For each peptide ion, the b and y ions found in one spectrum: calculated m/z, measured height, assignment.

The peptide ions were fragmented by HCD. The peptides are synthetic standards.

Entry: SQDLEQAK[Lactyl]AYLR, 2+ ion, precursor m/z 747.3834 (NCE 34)
```text
x 175.1190 | h 100.0 | ann y(1)
x 216.0979 | h 16.7 | ann b(2)
x 288.2030 | h 9.4 | ann y(2)
x 331.1248 | h 26.3 | ann b(3)
x 451.2664 | h 8.7 | ann y(3)
x 461.2613 | h 10.8 | ann y(7)^2+
x 522.3035 | h 12.2 | ann y(4)
x 660.3275 | h 61.9 | ann b(11)^2+
x 772.3472 | h 22.0 | ann b(7)
x 793.4567 | h 18.0 | ann y(6)
x 921.5153 | h 11.4 | ann y(7)
x 1050.5579 | h 26.9 | ann y(8)
x 1278.6688 | h 15.8 | ann y(10)
```

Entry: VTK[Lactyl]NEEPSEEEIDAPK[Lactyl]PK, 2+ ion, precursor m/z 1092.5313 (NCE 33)
```text
x 147.1128 | h 9.5 | ann y(1)
x 244.1656 | h 24.0 | ann y(2)
x 541.3344 | h 58.3 | ann y(4)
x 612.3715 | h 51.9 | ann y(5)
x 644.3250 | h 13.6 | ann b(5)
x 727.3985 | h 15.1 | ann y(6)
x 969.5251 | h 9.0 | ann y(8)
x 1411.6951 | h 100.0 | ann y(12)
```

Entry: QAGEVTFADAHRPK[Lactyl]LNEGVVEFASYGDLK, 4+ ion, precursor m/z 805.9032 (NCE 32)
```text
x 147.1128 | h 17.7 | ann y(1)
x 200.1030 | h 27.1 | ann b(2)
x 257.1244 | h 3.6 | ann b(3)
x 260.1969 | h 44.7 | ann y(2)
x 375.2238 | h 10.0 | ann y(3)
x 377.1925 | h 4.7 | ann y(7)^2+
x 386.1670 | h 5.8 | ann b(4)
x 432.2453 | h 36.1 | ann y(4)
x 485.2354 | h 6.0 | ann b(5)
x 564.2595 | h 0.3 | ann b(11)^2+
x 565.2934 | h 0.5 | ann b(15)^3+
x 586.2831 | h 0.8 | ann b(6)
x 595.3086 | h 39.8 | ann y(5)
x 665.3290 | h 13.0 | ann b(18)^3+
x 682.3406 | h 89.6 | ann y(6)
x 698.3519 | h 4.1 | ann b(19)^3+
x 733.3515 | h 1.8 | ann b(7)
x 753.3777 | h 63.2 | ann y(7)
x 774.3889 | h 3.0 | ann b(21)^3+
x 804.3887 | h 2.1 | ann b(8)
x 806.4080 | h 100.0 | ann y(21)^3+
x 847.4365 | h 2.5 | ann b(15)^2+
x 879.1099 | h 4.5 | ann y(23)^3+
x 900.4462 | h 70.1 | ann y(8)
x 904.4579 | h 2.1 | ann b(16)^2+
x 919.4156 | h 2.8 | ann b(9)
x 968.9792 | h 13.6 | ann b(17)^2+
x 969.4964 | h 3.1 | ann y(17)^2+
x 988.8295 | h 3.0 | ann y(26)^3+
x 997.4899 | h 28.3 | ann b(18)^2+
x 1007.8366 | h 5.2 | ann y(27)^3+
x 1025.5000 | h 12.5 | ann b(28)^3+
x 1029.4888 | h 82.2 | ann y(9)
x 1047.0242 | h 28.4 | ann b(19)^2+
x 1096.5583 | h 11.2 | ann b(20)^2+
x 1116.0764 | h 1.6 | ann y(19)^2+
x 1127.5116 | h 0.6 | ann b(11)
x 1128.5571 | h 43.5 | ann y(10)
x 1151.5950 | h 1.5 | ann y(20)^2+
x 1161.0797 | h 14.7 | ann b(21)^2+
x 1209.1084 | h 2.4 | ann y(21)^2+
x 1227.6256 | h 3.6 | ann y(11)
x 1283.6127 | h 1.4 | ann b(12)
x 1284.6471 | h 1.9 | ann y(12)
x 1368.6851 | h 4.4 | ann y(24)^2+
x 1527.7325 | h 1.0 | ann y(14)
```

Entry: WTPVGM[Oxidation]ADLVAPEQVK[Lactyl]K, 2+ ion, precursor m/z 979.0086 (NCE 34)
```text
x 147.1128 | h 20.7 | ann y(1)
x 347.2289 | h 42.5 | ann y(2)
x 446.2973 | h 16.0 | ann y(3)
x 800.4512 | h 100.0 | ann y(6)
x 835.4451 | h 26.6 | ann y(15)^2+
x 871.4883 | h 74.2 | ann y(7)
x 970.5568 | h 33.0 | ann y(8)
x 1083.6409 | h 18.1 | ann y(9)
x 1198.6677 | h 22.3 | ann y(10)
x 1269.7048 | h 13.5 | ann y(11)
x 1473.7617 | h 21.6 | ann y(13)
```

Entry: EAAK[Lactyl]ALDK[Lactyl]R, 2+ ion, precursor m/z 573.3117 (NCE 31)
```text
x 175.1190 | h 11.9 | ann y(1)
x 201.0870 | h 11.5 | ann b(2)
x 302.1767 | h 0.5 | ann y(4)^2+
x 337.6952 | h 0.2 | ann y(5)^2+
x 375.2350 | h 46.4 | ann y(2)
x 437.7533 | h 10.9 | ann y(6)^2+
x 472.2402 | h 5.7 | ann b(4)
x 473.2718 | h 2.0 | ann y(7)^2+
x 490.2620 | h 21.4 | ann y(3)
x 508.7904 | h 0.5 | ann y(8)^2+
x 543.2773 | h 3.2 | ann b(5)
x 603.3461 | h 41.0 | ann y(4)
x 656.3614 | h 4.6 | ann b(6)
x 674.3832 | h 100.0 | ann y(5)
x 874.4993 | h 21.1 | ann y(6)
x 945.5364 | h 19.9 | ann y(7)
x 1016.5735 | h 0.9 | ann y(8)
```

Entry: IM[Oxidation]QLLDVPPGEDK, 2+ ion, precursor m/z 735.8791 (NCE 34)
```text
x 147.1128 | h 25.5 | ann y(1)
x 261.1267 | h 19.5 | ann b(2)
x 262.1397 | h 4.7 | ann y(2)
x 389.1853 | h 26.4 | ann b(3)
x 502.2694 | h 7.3 | ann b(4)
x 545.2566 | h 13.3 | ann y(5)
x 642.3093 | h 100.0 | ann y(6)
x 741.3777 | h 22.3 | ann y(7)
x 856.4047 | h 14.2 | ann y(8)
x 969.4888 | h 14.2 | ann y(9)
x 1082.5729 | h 13.9 | ann y(10)
x 1210.6313 | h 7.6 | ann y(11)
```

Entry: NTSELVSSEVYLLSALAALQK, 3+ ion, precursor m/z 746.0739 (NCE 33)
```text
x 138.0893 | h 8.3 | ann y(2)^2+
x 147.1128 | h 100.0 | ann y(1)
x 216.0979 | h 59.1 | ann b(2)
x 275.1714 | h 16.6 | ann y(2)
x 303.1299 | h 12.8 | ann b(3)
x 388.2554 | h 25.2 | ann y(3)
x 432.1725 | h 13.7 | ann b(4)
x 459.2926 | h 41.2 | ann y(4)
x 530.3297 | h 37.2 | ann y(5)
x 545.2566 | h 18.9 | ann b(5)
x 643.4138 | h 38.4 | ann y(6)
x 644.3250 | h 28.2 | ann b(6)
x 714.4509 | h 18.0 | ann y(7)
x 801.4828 | h 95.0 | ann y(8)
x 914.5670 | h 61.5 | ann y(9)
x 947.4316 | h 21.0 | ann b(9)
x 1027.6510 | h 25.4 | ann y(10)
x 1046.5000 | h 47.5 | ann b(10)
x 1190.7144 | h 15.4 | ann y(11)
```

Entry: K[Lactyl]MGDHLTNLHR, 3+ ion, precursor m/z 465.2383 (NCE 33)
```text
x 175.1190 | h 38.5 | ann y(1)
x 312.1779 | h 18.3 | ann y(2)
x 320.6799 | h 3.0 | ann y(5)^2+
x 321.1392 | h 9.1 | ann b(5)^2+
x 332.1638 | h 5.6 | ann b(2)
x 377.2219 | h 1.8 | ann y(6)^2+
x 389.1853 | h 3.2 | ann b(3)
x 425.2619 | h 10.9 | ann y(3)
x 445.7514 | h 20.8 | ann y(7)^2+
x 503.2649 | h 3.8 | ann y(8)^2+
x 504.2122 | h 10.6 | ann b(4)
x 531.7756 | h 19.8 | ann y(9)^2+
x 539.3049 | h 29.6 | ann y(4)
x 597.2958 | h 25.1 | ann y(10)^2+
x 640.3525 | h 100.0 | ann y(5)
x 641.2712 | h 21.7 | ann b(5)
x 753.4366 | h 39.4 | ann y(6)
x 890.4955 | h 3.2 | ann y(7)
x 969.4459 | h 2.1 | ann b(8)
x 1062.5439 | h 2.8 | ann y(9)
```

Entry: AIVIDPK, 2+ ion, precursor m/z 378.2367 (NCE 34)
```text
x 147.1128 | h 16.0 | ann y(1)
x 185.1284 | h 17.2 | ann b(2)
x 244.1656 | h 100.0 | ann y(2)
x 284.1969 | h 5.1 | ann b(3)
x 359.1925 | h 5.4 | ann y(3)
x 472.2766 | h 3.5 | ann y(4)
x 571.3450 | h 11.3 | ann y(5)
```

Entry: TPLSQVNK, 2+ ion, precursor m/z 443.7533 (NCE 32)
```text
x 147.1128 | h 25.8 | ann y(1)
x 199.1077 | h 25.0 | ann b(2)
x 261.1557 | h 17.7 | ann y(2)
x 312.1918 | h 17.7 | ann b(3)
x 344.7030 | h 1.4 | ann y(6)^2+
x 360.2242 | h 8.6 | ann y(3)
x 393.2294 | h 100.0 | ann y(7)^2+
x 399.2238 | h 8.7 | ann b(4)
x 488.2827 | h 4.6 | ann y(4)
x 527.2824 | h 5.7 | ann b(5)
x 575.3148 | h 44.0 | ann y(5)
x 626.3508 | h 3.6 | ann b(6)
x 688.3988 | h 33.5 | ann y(6)
x 740.3937 | h 1.7 | ann b(7)
x 785.4516 | h 8.8 | ann y(7)
```

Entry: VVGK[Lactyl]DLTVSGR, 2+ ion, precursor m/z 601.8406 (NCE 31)
```text
x 175.1190 | h 20.0 | ann y(1)
x 199.1441 | h 37.8 | ann b(2)
x 232.1404 | h 8.2 | ann y(2)
x 256.1656 | h 5.3 | ann b(3)
x 319.1725 | h 16.1 | ann y(3)
x 342.7000 | h 0.2 | ann b(6)^2+
x 418.2408 | h 14.1 | ann y(4)
x 456.2816 | h 2.4 | ann b(4)
x 474.2614 | h 6.5 | ann y(8)^2+
x 502.7722 | h 3.6 | ann y(9)^2+
x 519.2885 | h 31.4 | ann y(5)
x 552.3064 | h 9.1 | ann y(10)^2+
x 571.3086 | h 2.7 | ann b(5)
x 632.3726 | h 27.7 | ann y(6)
x 684.3926 | h 0.9 | ann b(6)
x 747.3995 | h 64.8 | ann y(7)
x 884.5088 | h 0.2 | ann b(8)
x 947.5156 | h 9.1 | ann y(8)
x 1004.5371 | h 100.0 | ann y(9)
x 1103.6055 | h 6.8 | ann y(10)
```

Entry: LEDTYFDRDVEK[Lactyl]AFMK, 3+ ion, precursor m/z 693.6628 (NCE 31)
```text
x 147.1128 | h 92.6 | ann y(1)
x 213.1145 | h 36.8 | ann y(3)^2+
x 243.1339 | h 85.8 | ann b(2)
x 278.1533 | h 48.5 | ann y(2)
x 358.1609 | h 22.3 | ann b(3)
x 425.2217 | h 44.0 | ann y(3)
x 496.2588 | h 16.1 | ann y(4)
x 598.3106 | h 9.3 | ann y(9)^2+
x 622.2719 | h 6.2 | ann b(5)
x 627.7855 | h 2.4 | ann b(10)^2+
x 655.8241 | h 1.8 | ann y(10)^2+
x 692.3068 | h 9.9 | ann b(11)^2+
x 696.3749 | h 15.1 | ann y(5)
x 729.3583 | h 26.0 | ann y(11)^2+
x 810.8900 | h 19.7 | ann y(12)^2+
x 825.4175 | h 9.2 | ann y(6)
x 861.4138 | h 35.4 | ann y(13)^2+
x 918.9273 | h 100.0 | ann y(14)^2+
x 924.4859 | h 11.0 | ann y(7)
x 983.4485 | h 79.9 | ann y(15)^2+
x 1195.6140 | h 2.2 | ann y(9)
x 1310.6409 | h 1.3 | ann y(10)
```

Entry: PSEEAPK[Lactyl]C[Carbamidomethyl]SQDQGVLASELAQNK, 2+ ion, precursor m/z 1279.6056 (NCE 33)
```text
x 261.1557 | h 63.2 | ann y(2)
x 314.1347 | h 57.0 | ann b(3)
x 389.2143 | h 46.0 | ann y(3)
x 443.1772 | h 66.5 | ann b(4)
x 460.2514 | h 100.0 | ann y(4)
x 514.2144 | h 54.5 | ann b(5)
x 702.3781 | h 47.7 | ann y(6)
x 860.4472 | h 39.0 | ann y(8)
x 973.5313 | h 81.4 | ann y(9)
x 1129.6212 | h 64.8 | ann y(11)
```